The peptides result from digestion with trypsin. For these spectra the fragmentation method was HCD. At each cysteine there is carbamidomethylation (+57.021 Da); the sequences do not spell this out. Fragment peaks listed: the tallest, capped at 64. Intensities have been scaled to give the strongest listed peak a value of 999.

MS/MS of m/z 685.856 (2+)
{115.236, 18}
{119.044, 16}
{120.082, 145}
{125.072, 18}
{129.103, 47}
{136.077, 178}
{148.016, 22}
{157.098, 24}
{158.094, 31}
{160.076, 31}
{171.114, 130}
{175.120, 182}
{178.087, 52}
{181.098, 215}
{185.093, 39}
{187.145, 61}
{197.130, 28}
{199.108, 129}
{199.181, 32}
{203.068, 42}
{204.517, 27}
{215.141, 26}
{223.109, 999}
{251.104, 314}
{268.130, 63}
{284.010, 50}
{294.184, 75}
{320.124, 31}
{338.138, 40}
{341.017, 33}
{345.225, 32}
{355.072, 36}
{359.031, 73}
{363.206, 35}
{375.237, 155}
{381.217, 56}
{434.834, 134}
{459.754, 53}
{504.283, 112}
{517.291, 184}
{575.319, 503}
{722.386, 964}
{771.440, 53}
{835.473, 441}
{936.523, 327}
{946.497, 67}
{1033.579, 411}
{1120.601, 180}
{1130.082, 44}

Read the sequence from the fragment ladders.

Precursor neutral mass is 1369.697 Da (m/z 685.856, charge state 2+).

Starting from water plus a proton (19.018), the y series reads from the C-terminus:
y1 175.120: +156.102 = R
y3 375.237: +200.117 = possibly L/I + S, or T + V
y4 504.283: +129.046 = a gap consistent with E
y5 575.319: +71.036 = A
y6 722.386: +147.067 = F
y7 835.473: +113.087 = L/I
y8 936.523: +101.050 = T
y9 1033.579: +97.056 = P
y10 1120.601: +87.022 = S
What remains between the final y ion and the whole peptide (MH+)? 250.10 = possibly S + Y

b series, N-terminal residue first, counted from a proton (1.007):
b2 251.104: +250.097 = possibly S + Y
b3 338.138: +87.034 = S

That gives (250.097 Da)SPTLFA(129.046 Da)(200.117 Da)R; these steps do not settle the rest. L = Leu or Ile.

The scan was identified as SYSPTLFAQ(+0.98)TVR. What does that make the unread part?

- SY: calculated 250.095, observed 250.097
- Q(+0.98): calculated 129.043, observed 129.046
- TV: calculated 200.116, observed 200.117
The peptide's calculated mass is 1369.688 Da.

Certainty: very high, 99%
Peaks accounted for:
120.082: immonium F
136.077: immonium Y
157.098: int. SP-CO
158.094: y_1-NH3
171.114: int. PT-CO
175.120: y_1
181.098: int. PT-H2O
185.093: int. SP
187.145: int. TL-CO
197.130: int. TL-H2O
199.108: int. PT
215.141: int. TL
223.109: a_2
251.104: b_2
320.124: b_3-H2O
338.138: b_3
375.237: y_3
459.754: y_8-H2O(2+)
504.283: y_4
517.291: y_9(2+)
575.319: y_5
722.386: y_6
835.473: y_7
936.523: y_8
1033.579: y_9
1120.601: y_10